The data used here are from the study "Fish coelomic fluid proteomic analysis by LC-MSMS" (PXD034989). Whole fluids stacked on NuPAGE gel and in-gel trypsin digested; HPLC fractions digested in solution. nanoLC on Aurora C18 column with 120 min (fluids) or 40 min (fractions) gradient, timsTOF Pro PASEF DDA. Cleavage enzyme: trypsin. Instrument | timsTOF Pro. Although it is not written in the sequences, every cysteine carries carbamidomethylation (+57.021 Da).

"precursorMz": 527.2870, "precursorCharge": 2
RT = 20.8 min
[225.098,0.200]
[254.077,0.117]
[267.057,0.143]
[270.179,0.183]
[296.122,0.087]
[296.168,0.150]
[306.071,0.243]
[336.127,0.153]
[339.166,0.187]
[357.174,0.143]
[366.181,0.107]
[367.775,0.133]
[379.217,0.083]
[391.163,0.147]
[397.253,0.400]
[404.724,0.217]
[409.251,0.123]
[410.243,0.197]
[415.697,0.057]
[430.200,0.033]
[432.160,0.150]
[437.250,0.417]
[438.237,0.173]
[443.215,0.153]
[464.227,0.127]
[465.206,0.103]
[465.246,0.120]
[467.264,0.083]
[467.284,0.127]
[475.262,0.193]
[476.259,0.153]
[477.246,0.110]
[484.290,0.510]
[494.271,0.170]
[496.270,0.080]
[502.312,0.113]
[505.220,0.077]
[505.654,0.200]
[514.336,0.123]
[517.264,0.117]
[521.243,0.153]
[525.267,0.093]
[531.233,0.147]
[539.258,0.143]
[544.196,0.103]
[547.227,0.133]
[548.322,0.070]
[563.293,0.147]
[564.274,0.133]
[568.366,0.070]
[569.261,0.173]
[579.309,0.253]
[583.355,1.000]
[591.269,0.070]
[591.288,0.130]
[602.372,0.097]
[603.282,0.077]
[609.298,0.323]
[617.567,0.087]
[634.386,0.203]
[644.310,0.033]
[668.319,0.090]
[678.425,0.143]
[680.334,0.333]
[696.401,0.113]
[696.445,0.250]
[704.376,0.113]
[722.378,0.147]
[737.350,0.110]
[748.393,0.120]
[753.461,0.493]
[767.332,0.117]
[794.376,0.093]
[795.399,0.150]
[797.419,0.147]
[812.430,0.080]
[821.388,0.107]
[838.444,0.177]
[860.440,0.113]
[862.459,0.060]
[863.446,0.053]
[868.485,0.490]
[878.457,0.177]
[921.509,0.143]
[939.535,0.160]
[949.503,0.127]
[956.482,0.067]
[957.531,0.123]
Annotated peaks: 583.355 -> y5+, 484.290 -> y4+, 753.461 -> y7+, 868.485 -> y8+, 437.250 -> int IVSH, 397.253 -> y3+, 696.445 -> y6+, 270.179 -> int GIV, 939.535 -> y9+, 357.174 -> int ADGI, 678.425 -> y6-H2O+, 921.509 -> y9-H2O+, 794.376 -> b8+, 467.264 -> y4-NH3+
Putative IDs:
* NADGIVSHLK (99%)
Formula: C45H76N14O15 | Calculated monoisotopic mass: 1052.5615 Da | Precursor mass error: -1.9 ppm | Backbone bonds with an ion: 8 of 9